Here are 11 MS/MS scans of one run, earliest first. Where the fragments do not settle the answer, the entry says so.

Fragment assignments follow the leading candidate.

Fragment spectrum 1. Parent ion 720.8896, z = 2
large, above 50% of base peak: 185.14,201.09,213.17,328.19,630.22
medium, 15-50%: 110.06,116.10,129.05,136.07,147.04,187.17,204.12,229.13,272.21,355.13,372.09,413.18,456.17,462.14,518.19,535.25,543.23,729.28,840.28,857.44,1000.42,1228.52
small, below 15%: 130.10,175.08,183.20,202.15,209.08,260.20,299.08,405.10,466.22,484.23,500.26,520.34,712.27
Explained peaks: y1 +K at 147.04; y3 +HA at 355.13; y4 +T at 456.17; y5 +S at 543.23; y6 +S at 630.22; y7 +V at 729.28; y8 +Q at 857.44; y9 +E(+14.02) at 1000.42; y11 +DI at 1228.52; b2 +LV at 213.17; b3 +D at 328.19; y1-18 at 129.05; y2-17 at 201.09; y8-17 at 840.28; a2 at 185.14; a4 at 413.18; Imm-H at 110.06
Top candidate: LVDIE(+14.02)QVSSTHAK (prob. 90%)
PTMs: methylation on E5; Molecular formula: C62H105N17O22; Share of listed intensity explained: 62%

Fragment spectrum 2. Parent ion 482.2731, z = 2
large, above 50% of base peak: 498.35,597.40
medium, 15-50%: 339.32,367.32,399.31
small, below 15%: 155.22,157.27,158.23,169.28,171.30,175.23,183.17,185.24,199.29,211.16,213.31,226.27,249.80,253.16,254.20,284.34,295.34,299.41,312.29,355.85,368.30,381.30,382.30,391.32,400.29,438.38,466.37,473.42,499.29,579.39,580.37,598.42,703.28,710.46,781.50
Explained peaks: y1 +R at 175.23; y2 +H at 312.29; y3 +S at 399.31; y4 +V at 498.35; y4(2+) at 249.80; y5 +V at 597.40; y5(2+) at 299.41; y6 +L at 710.46; y6(2+) at 355.85; y7(2+) +A at 391.32; b2 +(-18.01)-EA at 183.17; b3 +A at 254.20; b4 +L at 367.32; b5 +V at 466.37; y1-18 at 157.27; y5-18 at 579.39; y5-17 at 580.37; a3 at 226.27; a4 at 339.32; a5 at 438.38; b4 iso1 at 368.30; y3 iso1 at 400.29; y4 iso1 at 499.29; y5 iso1 at 598.42
Top candidate: (-18.01)-EAALVVSHR (prob. 75%)

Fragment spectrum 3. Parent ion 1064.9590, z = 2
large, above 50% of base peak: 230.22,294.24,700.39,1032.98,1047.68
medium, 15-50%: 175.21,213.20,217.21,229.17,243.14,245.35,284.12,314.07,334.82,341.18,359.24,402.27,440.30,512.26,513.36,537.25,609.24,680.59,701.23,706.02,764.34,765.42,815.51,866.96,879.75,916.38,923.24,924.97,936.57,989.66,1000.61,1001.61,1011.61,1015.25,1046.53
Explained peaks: y2 +M(+15.99)K at 294.24; y4 +NE at 537.25; y6 +LN at 764.34; b9 at 923.24; y6 iso1 at 765.42
Top candidate: SEQNAQGADEVVDLNNEM(+15.99)K and a sodium ion in place of a proton (+21.982 Da), position not fixed by the fragments (prob. 40%)

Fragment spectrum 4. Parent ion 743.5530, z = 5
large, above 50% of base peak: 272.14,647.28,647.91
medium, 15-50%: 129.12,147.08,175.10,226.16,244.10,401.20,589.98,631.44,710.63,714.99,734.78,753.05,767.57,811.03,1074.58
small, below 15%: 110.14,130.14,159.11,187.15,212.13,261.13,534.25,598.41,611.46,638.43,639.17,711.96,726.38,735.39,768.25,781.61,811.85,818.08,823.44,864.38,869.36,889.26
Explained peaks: y1 +R at 175.10; y2 +P at 272.14; y3 +E at 401.20; y13(2+) at 710.63; y14(2+) +N at 767.57; y15(2+) +S at 811.03; b5 at 638.43; b6 +P at 735.39; b10(2+) at 589.98; b11(2+) +D at 647.28; a1 at 129.12; y11(2+) or b17(3+) at 631.44; y25(3+) or b16(2+) at 889.26; Imm-W at 159.11
Top candidate: REVRPPAGWEDPN(+0.98)GTNNSDSNGTPQAPRPVDEPR (prob. 15%); or REVRPPAGWEDPNGTNNSDSN(+0.98)GTPQAPRPVDEPR (prob. 10%); or REVRPPAGWEDPNGTN(+0.98)NSDSNGTPQAPRPVDEPR (prob. 5%)
These differ only in where the modification sits.

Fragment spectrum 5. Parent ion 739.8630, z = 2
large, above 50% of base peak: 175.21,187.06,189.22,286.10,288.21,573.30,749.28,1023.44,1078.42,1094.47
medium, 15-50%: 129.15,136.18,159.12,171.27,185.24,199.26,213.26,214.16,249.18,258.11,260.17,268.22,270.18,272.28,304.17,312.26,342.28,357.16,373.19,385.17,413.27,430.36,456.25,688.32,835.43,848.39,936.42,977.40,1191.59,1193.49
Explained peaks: y1 +R at 175.21; y4 +PAS at 430.36; y5 +E(+14.02) at 573.30; y6 +D at 688.32; y7 +F at 835.43; y8 +T at 936.42; y9 +S at 1023.44; y10 +A at 1094.47; y11 +V at 1193.49; b2 +GE at 187.06; b3 +V at 286.10; b4 +V at 385.17; b5 +A at 456.25; y4-17 at 413.27; b3-18 at 268.22; a2 at 159.12; a3 at 258.11; a4 at 357.16
Top candidate: GEVVASTFDE(+14.02)PASR (prob. 90%)
PTMs: methylation on E10; Molecular formula: C63H99N17O24; Share of listed intensity explained: 55%

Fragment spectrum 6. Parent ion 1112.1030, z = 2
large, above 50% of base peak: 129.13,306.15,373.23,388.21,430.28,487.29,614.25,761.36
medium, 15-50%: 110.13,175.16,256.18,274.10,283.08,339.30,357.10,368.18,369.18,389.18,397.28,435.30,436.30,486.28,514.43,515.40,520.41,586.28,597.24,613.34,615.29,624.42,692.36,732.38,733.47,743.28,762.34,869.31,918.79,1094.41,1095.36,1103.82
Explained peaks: y4 at 388.21; y5 +V at 487.29; y6 +H at 624.42; y15(2+) at 732.38; b3 +KLN(+0.98) at 357.10; b5 +SA at 515.40; b6 +V at 614.25; b7 +F at 761.36; y1-18 at 129.13; b3-18 at 339.30; b6-17 at 597.24; b7-18 at 743.28; a6 at 586.28; precursor-17(2+) at 1103.82; Imm-H at 110.13; b6 iso1 at 615.29
Top candidate: KLN(+0.98)SAVFPSAQGGPLMHVIAGK (prob. 85%)
PTMs: deamidation on N3; Molecular formula: C100H163N27O28S; Share of listed intensity explained: 44%

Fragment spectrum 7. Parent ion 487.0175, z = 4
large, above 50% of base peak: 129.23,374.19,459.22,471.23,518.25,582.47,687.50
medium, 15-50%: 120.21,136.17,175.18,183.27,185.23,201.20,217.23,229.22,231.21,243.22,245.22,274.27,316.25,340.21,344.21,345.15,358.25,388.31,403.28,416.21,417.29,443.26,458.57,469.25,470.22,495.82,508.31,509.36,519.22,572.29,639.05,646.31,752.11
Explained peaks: y1 +R at 175.18; y2 +V at 274.27; y3 +E at 403.28; y4 +D at 518.25; y5 +K at 646.31; y9(2+) at 582.47; y10(2+) +L at 639.05; y11(2+) +P at 687.50; y12(2+) +E at 752.11; b2 +(+26.02)-M(+15.99)G at 231.21; b3 +L at 344.21; b4 +V at 443.26; b5 +E at 572.29; a3 at 316.25; Imm-F at 120.21; y4 iso1 at 519.22
Top candidate: (+26.02)-M(+15.99)GLVEPLKELFKDEVR (prob. 85%)
PTMs: an acetaldehyde adduct on the N-terminus and oxidation on M1; Share of listed intensity explained: 40%

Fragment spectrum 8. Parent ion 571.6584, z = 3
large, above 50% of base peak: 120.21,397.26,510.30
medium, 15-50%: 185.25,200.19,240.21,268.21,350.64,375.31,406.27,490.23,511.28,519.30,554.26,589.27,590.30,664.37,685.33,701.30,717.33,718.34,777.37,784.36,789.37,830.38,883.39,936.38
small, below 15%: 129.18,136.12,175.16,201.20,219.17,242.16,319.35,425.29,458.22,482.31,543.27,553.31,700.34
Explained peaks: y3 +TAK at 319.35; y4 +S at 406.27; y5 +L at 519.30; y6 +A at 590.30; y7 +Q at 718.34; y8 +A at 789.37; y9 +F at 936.38; y11(2+) +GI at 554.26; b2 +(+26.02)-IQ at 268.21; b3 +E at 397.26; b4 +L at 510.30; b6 +PG at 664.37; b7 +I at 777.37; b15(2+) at 784.36; y1-18 at 129.18; y2-18 at 200.19; y7-18 at 700.34; y7-17 at 701.30; a2 at 240.21; a4 at 482.31; Imm-F at 120.21; b4 iso1 at 511.28
Top candidate: (+26.02)-IQELPGIFAQALSTAK (prob. 90%)
PTMs: an acetaldehyde adduct on the N-terminus; Share of listed intensity explained: 73%

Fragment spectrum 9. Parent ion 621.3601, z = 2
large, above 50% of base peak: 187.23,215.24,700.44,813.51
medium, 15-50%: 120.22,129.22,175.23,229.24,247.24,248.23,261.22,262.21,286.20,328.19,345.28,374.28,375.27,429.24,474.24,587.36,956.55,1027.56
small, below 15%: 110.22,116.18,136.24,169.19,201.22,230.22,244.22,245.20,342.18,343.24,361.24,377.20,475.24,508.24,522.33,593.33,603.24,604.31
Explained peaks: y1 +R at 175.23; y3 +GL at 345.28; y4 +E at 474.24; y5 +L at 587.36; y6 +L at 700.44; y7 +I at 813.51; y8 +E(+14.02) at 956.55; y9 +A at 1027.56; b2 +DV at 215.24; b3 +A at 286.20; b4 +E(+14.02) at 429.24; y3-17 at 328.19; a2 at 187.23; y4 iso1 at 475.24
Top candidate: DVAE(+14.02)ILLEGLR (prob. 90%)
PTMs: methylation on E4; Molecular formula: C55H96N14O18; Share of listed intensity explained: 62%

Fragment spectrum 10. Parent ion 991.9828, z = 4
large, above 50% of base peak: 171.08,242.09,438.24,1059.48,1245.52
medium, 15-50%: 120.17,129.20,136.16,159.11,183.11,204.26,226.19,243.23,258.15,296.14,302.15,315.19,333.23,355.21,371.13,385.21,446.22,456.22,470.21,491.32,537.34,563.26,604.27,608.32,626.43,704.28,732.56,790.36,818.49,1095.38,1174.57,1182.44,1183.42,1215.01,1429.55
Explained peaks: y2 +GK at 204.26; y3 +E at 333.23; y4 +I at 446.22; y6 +DE(+14.02) at 704.28; y7 +N at 818.49; y8(2+) +Y at 491.32; y10 +GG at 1095.38; y11 +S at 1182.44; b2 +IG at 171.08; b3 +S at 258.15; b22(2+) at 1215.01; y1-18 at 129.20; y28(3+) or y19-18(2+) at 1059.48; Imm-F at 120.17; Imm-Y at 136.16; y11 iso1 at 1183.42
Top candidate: IGSFEAALLAYVDRDHAPLMQEINQSGGYNDE(+14.02)IEGK (prob. 35%); or IGSFEAALLAYVDRDHAPLMQEINQSGGYND(+14.02)EIEGK (prob. 5%)
These differ only in where the modification sits.

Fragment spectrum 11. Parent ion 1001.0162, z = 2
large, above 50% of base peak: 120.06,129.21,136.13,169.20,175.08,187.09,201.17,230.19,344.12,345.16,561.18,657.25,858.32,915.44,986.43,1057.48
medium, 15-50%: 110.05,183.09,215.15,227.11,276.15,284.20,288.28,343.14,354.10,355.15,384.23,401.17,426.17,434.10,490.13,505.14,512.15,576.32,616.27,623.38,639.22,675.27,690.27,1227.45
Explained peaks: y4 at 490.13; y5 +A at 561.18; y6 +E at 690.27; y8 +PA at 858.32; y9 +G at 915.44; y10 +A at 986.43; y11 +A at 1057.48; y13 +AV at 1227.45; b8 at 675.27; b2-18 at 187.09; b8-18 at 657.25; y2 or a3 at 276.15
Top candidate: FGVSAAAAVAVAAGPAEAAE(+14.02)EK (prob. 35%); or FGVSAAAAVAVAAGPAEAAEE(+14.02)K (prob. 5%)
These differ only in where the modification sits.

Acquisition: organism=Salmonella phage SPN3US. Cleaved with trypsin. MS used: Orbitrap Fusion Lumos. Fragment masses are of low resolution, good to about 0.5 m/z.